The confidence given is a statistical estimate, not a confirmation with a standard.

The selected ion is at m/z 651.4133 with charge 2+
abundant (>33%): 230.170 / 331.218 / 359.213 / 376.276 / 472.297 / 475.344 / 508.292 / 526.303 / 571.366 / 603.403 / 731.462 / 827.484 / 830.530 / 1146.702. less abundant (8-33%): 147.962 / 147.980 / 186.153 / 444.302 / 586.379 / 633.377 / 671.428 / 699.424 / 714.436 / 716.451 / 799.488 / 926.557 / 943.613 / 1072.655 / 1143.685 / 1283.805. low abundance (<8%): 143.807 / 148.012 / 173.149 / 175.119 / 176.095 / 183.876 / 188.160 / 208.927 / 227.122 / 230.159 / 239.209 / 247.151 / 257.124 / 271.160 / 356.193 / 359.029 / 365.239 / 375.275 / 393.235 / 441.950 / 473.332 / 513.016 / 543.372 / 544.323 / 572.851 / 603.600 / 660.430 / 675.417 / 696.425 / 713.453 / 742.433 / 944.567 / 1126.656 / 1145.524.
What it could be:
1) (+229.16)-EIVQQVK(+229.16) [99%]
PTMs: a TMT 6/10/11-plex tag on the N-terminus and a TMT 6/10/11-plex tag on K7
Theoretical neutral mass: 1300.8120 Da
Mass error: +0.0 ppm
Explained intensity: 63%
Stretches of unproven order: none
Annotation:
y1	376.276
y2	475.344
y3	603.403
y4	731.462
y5	830.530
y6	943.613
b1	359.213
b2	472.297
b3	571.366
b4	699.424
b5	827.484
b6	926.557
y3-NH3	586.379
y4-H2O	713.453
y4-NH3	714.436
a1	331.218
a2	444.302
a3	543.372
a4	671.428
a5	799.488
int(QQ)	257.124
int(VQQ)	356.193
tag ion	230.170

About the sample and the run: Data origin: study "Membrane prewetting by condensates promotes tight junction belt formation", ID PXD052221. Origin (species): Canis lupus familiaris. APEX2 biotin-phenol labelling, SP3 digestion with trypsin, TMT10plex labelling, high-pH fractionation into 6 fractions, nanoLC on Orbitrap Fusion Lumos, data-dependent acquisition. Sample details: strain: MDCK-II. Digestion protease: trypsin. Measurements were performed with Orbitrap Fusion Lumos as the instrument.